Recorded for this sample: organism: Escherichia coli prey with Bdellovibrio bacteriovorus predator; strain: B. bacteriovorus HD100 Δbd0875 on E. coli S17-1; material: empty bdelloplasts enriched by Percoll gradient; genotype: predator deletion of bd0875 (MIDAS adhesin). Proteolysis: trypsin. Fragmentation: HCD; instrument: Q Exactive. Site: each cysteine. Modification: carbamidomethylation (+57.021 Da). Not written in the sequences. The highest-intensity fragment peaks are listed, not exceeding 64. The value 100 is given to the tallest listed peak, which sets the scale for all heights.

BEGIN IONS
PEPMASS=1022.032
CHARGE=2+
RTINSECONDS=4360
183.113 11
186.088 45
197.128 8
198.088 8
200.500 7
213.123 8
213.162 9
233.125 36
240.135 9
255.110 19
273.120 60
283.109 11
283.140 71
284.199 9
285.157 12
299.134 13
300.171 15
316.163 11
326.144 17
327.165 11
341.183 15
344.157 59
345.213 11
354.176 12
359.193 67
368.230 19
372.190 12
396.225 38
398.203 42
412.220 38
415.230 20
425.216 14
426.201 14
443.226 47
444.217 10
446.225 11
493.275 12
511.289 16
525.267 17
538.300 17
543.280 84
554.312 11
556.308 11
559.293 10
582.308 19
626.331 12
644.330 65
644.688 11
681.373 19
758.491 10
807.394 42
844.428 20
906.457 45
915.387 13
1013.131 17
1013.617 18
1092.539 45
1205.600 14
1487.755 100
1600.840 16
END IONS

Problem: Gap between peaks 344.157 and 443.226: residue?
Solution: Subtraction gives 99.069, which matches the residue mass of valine (V) (99.068).

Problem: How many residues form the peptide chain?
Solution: The peptide has 19 residues.

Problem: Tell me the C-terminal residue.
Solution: The residue is lysine (K).

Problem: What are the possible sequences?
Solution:
1. ASGQVLPGQIWVYTPSPDK (0.99)

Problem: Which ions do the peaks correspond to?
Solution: int GQ 186.09 | b3-H2O 198.09 | int VL 213.16 | int SGQ-H2O 255.11 | int SGQ 273.12 | int PGQ 283.14 | int GQV 285.16 | int IW 300.17 | a4 316.16 | b4-H2O 326.14 | y3-H2O 341.18 | b4 344.16 | y3 359.19 | int SGQV 372.19 | int LPGQ 396.23 | a5 415.23 | b5-H2O 425.22 | b5-NH3 426.20 | b5 443.23 | y4 446.23 | y5-H2O 525.27 | b6-H2O 538.30 | y5 543.28 | b6 556.31 | int PGQIW 582.31 | y6 644.33 | int PGQIWV 681.37 | y7 807.39 | y8 906.46 | y9 1092.54 | y13 1487.76 | y14 1600.84

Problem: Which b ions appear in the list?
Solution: b4, b5 and b6.

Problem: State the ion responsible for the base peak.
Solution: The peak at m/z 1487.755 is assigned to y13, which represents the last 13 residues (PGQIWVYTPSPDK), charge 1+.

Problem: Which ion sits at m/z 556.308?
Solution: mz=556.308; ion=b6; description=the first 6 residues (ASGQVL), charge 1+